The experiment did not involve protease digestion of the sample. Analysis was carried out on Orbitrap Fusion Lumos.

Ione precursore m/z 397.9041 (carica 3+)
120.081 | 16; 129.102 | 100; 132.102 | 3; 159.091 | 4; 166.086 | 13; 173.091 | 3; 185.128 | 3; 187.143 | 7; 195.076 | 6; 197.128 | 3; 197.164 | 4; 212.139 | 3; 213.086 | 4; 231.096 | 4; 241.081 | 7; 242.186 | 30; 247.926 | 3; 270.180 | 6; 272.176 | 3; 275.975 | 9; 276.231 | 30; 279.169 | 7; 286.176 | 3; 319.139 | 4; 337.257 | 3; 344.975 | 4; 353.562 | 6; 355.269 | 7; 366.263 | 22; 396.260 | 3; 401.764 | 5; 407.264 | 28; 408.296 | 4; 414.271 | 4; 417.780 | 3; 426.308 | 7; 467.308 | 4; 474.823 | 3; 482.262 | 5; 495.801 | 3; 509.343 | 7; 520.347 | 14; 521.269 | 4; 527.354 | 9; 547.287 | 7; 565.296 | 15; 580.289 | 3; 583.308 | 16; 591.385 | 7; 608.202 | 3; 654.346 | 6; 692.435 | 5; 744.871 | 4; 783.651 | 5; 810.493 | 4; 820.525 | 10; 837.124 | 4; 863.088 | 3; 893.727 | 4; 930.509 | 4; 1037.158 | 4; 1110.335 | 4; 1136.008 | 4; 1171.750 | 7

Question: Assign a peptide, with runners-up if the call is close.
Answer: {"EELKTAIKLF": "almost certain"}

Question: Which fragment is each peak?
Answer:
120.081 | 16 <immonium F>; 129.102 | 100 <?>; 132.102 | 3 <?>; 159.091 | 4 <?>; 166.086 | 13 <y_1>; 173.091 | 3 <?>; 185.128 | 3 <?>; 187.143 | 7 <?>; 195.076 | 6 <?>; 197.128 | 3 <?>; 197.164 | 4 <?>; 212.139 | 3 <?>; 213.086 | 4 <?>; 231.096 | 4 <a_2>; 241.081 | 7 <b_2-H2O>; 242.186 | 30 <?>; 247.926 | 3 <?>; 270.180 | 6 <?>; 272.176 | 3 <?>; 275.975 | 9 <?>; 276.231 | 30 <?>; 279.169 | 7 <y_2>; 286.176 | 3 <int TAI>; 319.139 | 4 <?>; 337.257 | 3 <?>; 344.975 | 4 <?>; 353.562 | 6 <?>; 355.269 | 7 <int IKL>; 366.263 | 22 <?>; 396.260 | 3 <?>; 401.764 | 5 <y_7-H2O(2+)>; 407.264 | 28 <y_3>; 408.296 | 4 <?>; 414.271 | 4 <int LKTA>; 417.780 | 3 <?>; 426.308 | 7 <int AIKL>; 467.308 | 4 <y_8(2+)>; 474.823 | 3 <?>; 482.262 | 5 <b_4-H2O>; 495.801 | 3 <?>; 509.343 | 7 <?>; 520.347 | 14 <y_4>; 521.269 | 4 <?>; 527.354 | 9 <?>; 547.287 | 7 <?>; 565.296 | 15 <?>; 580.289 | 3 <?>; 583.308 | 16 <b_5-H2O>; 591.385 | 7 <y_5>; 608.202 | 3 <?>; 654.346 | 6 <b_6-H2O>; 692.435 | 5 <y_6>; 744.871 | 4 <?>; 783.651 | 5 <?>; 810.493 | 4 <?>; 820.525 | 10 <y_7>; 837.124 | 4 <?>; 863.088 | 3 <?>; 893.727 | 4 <?>; 930.509 | 4 <?>; 1037.158 | 4 <?>; 1110.335 | 4 <?>; 1136.008 | 4 <?>; 1171.750 | 7 <?>

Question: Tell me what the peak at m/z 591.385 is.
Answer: m/z 591.385 is y_5: the last 5 residues (AIKLF), charge 1+.

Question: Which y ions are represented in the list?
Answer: y1, y2, y3, y4, y5, y6, y7 and y8.

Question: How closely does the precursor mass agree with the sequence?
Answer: Theoretical m/z = 397.9043, thus error = -0.5 ppm.